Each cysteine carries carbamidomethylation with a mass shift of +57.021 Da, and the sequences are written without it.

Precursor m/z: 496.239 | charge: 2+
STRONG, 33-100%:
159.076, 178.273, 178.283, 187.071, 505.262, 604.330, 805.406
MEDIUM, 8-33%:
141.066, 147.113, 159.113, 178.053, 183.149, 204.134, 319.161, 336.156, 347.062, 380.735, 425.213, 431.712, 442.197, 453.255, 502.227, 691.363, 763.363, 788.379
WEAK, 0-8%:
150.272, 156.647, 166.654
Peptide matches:
  GENSVSVDGK (confident, 99%)
Molecular formula: C39H66N12O18
Calculated monoisotopic mass: 990.4618 Da
Intensity explained: 57%
Backbone bonds with an ion: 7 of 9
Taxon: Homo sapiens
Precursor neutral mass: 990.463 Da
Order not shown by the fragments: G1-E2, S6-V7
Ions assigned: {"147.113": "y1", "159.076": "a2", "187.071": "b2", "204.134": "y2", "319.161": "y3", "505.262": "y5", "604.330": "y6", "691.363": "y7", "788.379": "y8-NH3", "805.406": "y8"}

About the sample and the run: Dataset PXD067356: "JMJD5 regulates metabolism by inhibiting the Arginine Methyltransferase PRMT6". Organisms in this study: Homo sapiens and Mus musculus. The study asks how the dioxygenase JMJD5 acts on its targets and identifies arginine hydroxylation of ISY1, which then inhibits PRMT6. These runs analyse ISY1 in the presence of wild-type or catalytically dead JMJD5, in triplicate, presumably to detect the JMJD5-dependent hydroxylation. Conditions of this sample: genotype: JMJD5 wild type. Digested with trypsin. The mass spectrometer used was Orbitrap Fusion Lumos, with HCD as the fragmentation method.